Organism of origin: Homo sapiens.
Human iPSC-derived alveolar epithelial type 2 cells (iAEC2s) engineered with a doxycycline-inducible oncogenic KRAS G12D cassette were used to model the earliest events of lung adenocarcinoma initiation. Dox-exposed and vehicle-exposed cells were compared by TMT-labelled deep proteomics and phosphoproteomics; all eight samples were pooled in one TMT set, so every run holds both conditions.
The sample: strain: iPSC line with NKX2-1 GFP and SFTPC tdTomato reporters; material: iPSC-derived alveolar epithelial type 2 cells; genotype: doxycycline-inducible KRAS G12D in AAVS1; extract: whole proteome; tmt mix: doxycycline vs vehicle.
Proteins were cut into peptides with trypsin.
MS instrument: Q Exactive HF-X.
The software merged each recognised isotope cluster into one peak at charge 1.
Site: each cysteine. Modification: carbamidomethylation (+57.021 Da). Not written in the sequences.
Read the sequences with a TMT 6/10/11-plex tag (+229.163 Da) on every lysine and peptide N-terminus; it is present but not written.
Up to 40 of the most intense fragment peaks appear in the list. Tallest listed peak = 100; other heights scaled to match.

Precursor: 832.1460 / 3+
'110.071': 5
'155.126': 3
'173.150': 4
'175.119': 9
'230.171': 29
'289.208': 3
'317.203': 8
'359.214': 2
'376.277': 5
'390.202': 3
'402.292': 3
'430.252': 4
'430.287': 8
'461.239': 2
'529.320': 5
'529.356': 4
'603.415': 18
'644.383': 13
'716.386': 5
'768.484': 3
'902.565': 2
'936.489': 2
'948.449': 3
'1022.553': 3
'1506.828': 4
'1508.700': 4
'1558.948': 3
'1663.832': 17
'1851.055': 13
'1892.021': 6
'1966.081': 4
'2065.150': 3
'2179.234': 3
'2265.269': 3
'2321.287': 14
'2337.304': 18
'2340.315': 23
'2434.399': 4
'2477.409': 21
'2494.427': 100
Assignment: SLVDYENANKALDKAR (0.99)
Calculated mass: 2493.4160 Da
Cleavages seen: 8 of 15
Protein match: Sorting nexin-6 (SNX6, Q9UNH7)
Taxon: Homo sapiens
Measured neutral mass: 2493.416 Da
Annotation: 175.119 y1, 230.171 cleaved tag, 289.208 a1, 317.203 b1, 402.292 a2, 430.287 b2, 529.356 b3, 603.415 y3, 644.383 b4, 902.565 y6, 936.489 b6, 1558.948 y10, 1851.055 y12, 1892.021 b13, 1966.081 y13, 2065.150 y14, 2494.427 p